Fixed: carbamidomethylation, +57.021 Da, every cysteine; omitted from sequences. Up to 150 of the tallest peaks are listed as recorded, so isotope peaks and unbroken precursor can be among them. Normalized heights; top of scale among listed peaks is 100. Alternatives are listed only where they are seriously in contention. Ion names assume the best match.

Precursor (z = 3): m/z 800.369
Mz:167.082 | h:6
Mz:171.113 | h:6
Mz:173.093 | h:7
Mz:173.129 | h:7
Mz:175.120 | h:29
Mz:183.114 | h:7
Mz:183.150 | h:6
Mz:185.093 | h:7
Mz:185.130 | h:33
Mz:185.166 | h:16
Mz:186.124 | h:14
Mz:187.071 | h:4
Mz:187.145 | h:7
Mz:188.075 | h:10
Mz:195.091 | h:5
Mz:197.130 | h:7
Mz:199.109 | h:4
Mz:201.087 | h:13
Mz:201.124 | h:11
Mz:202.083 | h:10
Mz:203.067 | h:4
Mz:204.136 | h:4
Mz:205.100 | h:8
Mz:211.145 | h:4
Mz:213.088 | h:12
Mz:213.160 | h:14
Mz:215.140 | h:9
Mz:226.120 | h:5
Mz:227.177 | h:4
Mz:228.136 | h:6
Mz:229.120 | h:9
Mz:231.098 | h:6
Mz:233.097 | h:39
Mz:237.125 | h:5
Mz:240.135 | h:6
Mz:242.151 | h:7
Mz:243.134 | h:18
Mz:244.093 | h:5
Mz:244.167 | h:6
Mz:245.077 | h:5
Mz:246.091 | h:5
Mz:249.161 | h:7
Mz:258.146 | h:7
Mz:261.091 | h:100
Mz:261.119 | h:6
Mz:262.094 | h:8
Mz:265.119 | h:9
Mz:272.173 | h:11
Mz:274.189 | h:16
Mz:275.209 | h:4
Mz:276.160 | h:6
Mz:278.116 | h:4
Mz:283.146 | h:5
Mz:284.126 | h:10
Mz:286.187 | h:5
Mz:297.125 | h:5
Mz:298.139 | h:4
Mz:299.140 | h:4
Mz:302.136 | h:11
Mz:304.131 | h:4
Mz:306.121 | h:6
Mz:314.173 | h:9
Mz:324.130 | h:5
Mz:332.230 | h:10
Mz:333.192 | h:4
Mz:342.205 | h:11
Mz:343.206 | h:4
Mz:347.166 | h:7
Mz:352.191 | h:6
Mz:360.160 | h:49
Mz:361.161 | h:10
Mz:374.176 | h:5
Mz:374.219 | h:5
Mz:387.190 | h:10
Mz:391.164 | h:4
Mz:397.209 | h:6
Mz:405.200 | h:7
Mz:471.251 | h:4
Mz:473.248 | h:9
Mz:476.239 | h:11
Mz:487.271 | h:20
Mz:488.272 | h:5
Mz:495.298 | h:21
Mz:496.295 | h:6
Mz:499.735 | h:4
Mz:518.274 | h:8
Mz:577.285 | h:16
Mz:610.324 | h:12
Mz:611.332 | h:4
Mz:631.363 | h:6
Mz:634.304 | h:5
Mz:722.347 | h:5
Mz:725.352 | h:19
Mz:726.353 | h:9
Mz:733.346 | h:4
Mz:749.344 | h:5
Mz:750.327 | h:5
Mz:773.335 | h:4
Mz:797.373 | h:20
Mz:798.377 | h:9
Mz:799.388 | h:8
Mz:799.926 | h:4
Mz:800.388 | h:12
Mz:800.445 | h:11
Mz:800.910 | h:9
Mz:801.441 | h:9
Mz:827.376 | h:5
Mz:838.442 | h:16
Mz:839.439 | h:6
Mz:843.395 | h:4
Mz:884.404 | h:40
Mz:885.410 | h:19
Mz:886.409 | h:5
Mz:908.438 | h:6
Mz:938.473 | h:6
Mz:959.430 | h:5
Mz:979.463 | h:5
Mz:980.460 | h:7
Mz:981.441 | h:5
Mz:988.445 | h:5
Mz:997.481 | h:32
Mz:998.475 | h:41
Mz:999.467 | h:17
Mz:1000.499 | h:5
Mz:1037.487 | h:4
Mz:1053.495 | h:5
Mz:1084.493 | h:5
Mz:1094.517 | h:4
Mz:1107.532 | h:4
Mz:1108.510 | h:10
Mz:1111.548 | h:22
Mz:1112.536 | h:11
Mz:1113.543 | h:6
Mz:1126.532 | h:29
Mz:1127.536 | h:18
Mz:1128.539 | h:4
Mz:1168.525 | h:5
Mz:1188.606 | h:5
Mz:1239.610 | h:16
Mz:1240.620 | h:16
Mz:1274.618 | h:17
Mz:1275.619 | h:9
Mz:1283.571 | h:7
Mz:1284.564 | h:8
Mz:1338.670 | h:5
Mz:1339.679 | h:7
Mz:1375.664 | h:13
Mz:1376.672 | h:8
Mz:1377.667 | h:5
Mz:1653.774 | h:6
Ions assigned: b2 185.13 | y2 275.21 | b3 314.17 | y3 332.23 | b4-H2O 397.21 | y4 495.30 | y8²⁺ 499.74 | y5 610.32 | y5 13C 611.33 | y6 725.35 | y6 13C 726.35 | y7 838.44 | y7 13C 839.44 | y8-H2O 980.46 | y8-NH3 981.44 | y8 998.48 | y9-NH3 1094.52 | y9 1111.55 | y10 1274.62 | y10 13C 1275.62 | y11 1375.66 | y11 13C 1376.67 | y11 13C2 1377.67
Putative peptide: IAETMNSGGYTYLCIDDYGKK
Certainty: 99%
Formula: C104H159N25O36S2
Calculated mass: 2398.0821 Da
Order not shown by the fragments: I1-A2, T4-Y10

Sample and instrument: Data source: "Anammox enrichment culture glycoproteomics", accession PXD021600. Species in the dataset: Candidatus Kuenenia stuttgartensis and Candidatus Brocadia sapporoensis. The digestion used trypsin. Instrument = Q Exactive; fragmentation = HCD.